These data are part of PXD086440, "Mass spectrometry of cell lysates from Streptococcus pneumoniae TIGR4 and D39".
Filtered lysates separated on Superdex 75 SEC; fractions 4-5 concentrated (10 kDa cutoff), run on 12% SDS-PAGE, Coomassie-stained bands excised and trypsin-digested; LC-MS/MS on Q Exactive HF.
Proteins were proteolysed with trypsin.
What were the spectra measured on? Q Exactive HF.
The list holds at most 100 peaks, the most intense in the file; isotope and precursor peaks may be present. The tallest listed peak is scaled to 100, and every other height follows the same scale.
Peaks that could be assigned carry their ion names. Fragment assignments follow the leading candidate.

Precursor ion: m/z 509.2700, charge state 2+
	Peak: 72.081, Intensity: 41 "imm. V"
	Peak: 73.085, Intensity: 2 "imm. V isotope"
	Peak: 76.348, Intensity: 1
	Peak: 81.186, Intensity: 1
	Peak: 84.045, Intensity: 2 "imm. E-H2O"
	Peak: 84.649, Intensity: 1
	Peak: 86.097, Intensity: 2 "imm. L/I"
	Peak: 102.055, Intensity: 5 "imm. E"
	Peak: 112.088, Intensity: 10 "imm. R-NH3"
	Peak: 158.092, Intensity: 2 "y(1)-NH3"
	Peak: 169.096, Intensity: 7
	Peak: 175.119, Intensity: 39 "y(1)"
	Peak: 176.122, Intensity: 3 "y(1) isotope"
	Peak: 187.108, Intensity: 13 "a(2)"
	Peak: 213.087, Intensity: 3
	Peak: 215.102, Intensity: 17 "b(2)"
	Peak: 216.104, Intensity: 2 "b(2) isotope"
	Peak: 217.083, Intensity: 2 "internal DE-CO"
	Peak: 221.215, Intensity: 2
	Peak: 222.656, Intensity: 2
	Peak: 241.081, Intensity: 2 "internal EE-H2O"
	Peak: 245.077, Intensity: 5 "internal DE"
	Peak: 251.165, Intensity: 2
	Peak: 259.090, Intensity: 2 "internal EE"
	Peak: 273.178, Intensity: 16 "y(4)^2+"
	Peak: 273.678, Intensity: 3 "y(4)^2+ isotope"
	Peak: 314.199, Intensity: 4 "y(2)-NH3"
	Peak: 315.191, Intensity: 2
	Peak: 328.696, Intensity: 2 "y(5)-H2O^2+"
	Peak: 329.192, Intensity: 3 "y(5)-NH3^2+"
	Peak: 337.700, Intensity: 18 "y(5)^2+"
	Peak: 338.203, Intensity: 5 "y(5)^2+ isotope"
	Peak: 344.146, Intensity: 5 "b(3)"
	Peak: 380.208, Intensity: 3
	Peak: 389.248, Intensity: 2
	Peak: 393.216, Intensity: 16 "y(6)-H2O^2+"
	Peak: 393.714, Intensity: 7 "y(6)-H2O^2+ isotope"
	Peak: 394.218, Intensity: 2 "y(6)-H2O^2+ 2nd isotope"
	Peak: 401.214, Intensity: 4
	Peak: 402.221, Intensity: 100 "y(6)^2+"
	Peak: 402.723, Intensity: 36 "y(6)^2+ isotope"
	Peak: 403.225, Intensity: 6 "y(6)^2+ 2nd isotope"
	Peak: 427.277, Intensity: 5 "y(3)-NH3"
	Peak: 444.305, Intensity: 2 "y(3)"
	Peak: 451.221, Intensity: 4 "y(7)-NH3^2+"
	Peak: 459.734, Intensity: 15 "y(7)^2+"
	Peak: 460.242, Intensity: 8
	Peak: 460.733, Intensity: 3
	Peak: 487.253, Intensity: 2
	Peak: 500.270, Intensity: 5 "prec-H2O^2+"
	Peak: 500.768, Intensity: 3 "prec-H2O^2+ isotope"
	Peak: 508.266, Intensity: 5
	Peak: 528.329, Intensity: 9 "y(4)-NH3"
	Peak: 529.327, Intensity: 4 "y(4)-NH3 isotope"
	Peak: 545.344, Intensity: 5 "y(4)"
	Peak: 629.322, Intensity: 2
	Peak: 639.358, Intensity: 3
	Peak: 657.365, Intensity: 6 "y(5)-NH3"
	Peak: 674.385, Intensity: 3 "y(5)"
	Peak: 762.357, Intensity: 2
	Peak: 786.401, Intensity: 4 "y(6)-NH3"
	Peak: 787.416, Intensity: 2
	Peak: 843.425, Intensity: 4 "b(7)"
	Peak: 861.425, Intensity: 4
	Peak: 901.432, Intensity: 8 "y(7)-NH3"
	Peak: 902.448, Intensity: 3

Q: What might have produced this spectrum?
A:
* VDEETLRR (confidence 99%)

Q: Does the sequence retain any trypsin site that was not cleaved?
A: 1, C-terminal to R7.

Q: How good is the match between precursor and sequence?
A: A theoretical m/z of 509.2698 puts the error at +0.4 ppm.